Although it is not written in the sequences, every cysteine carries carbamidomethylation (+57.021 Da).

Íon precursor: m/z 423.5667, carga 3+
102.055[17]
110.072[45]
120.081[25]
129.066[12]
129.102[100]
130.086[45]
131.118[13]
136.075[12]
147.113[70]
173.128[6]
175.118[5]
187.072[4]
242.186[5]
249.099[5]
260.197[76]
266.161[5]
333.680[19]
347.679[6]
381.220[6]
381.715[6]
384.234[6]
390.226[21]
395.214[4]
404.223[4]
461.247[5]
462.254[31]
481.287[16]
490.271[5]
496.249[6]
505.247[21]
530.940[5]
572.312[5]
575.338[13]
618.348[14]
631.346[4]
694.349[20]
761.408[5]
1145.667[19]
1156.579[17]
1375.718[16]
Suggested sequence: HKLEGEISDLK, 0.99
Theoretical neutral mass: 1267.6772 Da | Intensity explained: 67% | Cleavages seen: 6 of 10 | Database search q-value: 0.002 | Organism: Nematostella vectensis | Order taken from the database: H1-K2, L3-E4, G5-E6, S8-D9
Peak identities:
- 147.113: y(1) +K
- 260.197: y(2) +L
- 462.254: y(4) +SD
- 575.338: y(5) +I
- 761.408: y(7) +GE
- 266.161: b(2) +HK
- 694.349: b(6)
- 347.679: b(6) 2+
- 404.223: b(7) 2+ +I
- 505.247: b(9) 2+ +SD
- 129.102: y(1)-H2O
- 130.086: y(1)-NH3
- 242.186: y(2)-H2O
- 490.271: b(4)-H2O
- 395.214: b(7)-H2O 2+
- 496.249: b(9)-H2O 2+
- 187.072: int. EG
- 102.055: imm. E
- 110.072: imm. H

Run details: Sample origin: Nematostella vectensis. The sample was digested using trypsin. The instrument was Q Exactive. Fragments with a clear isotope pattern were recalculated as singly charged ions.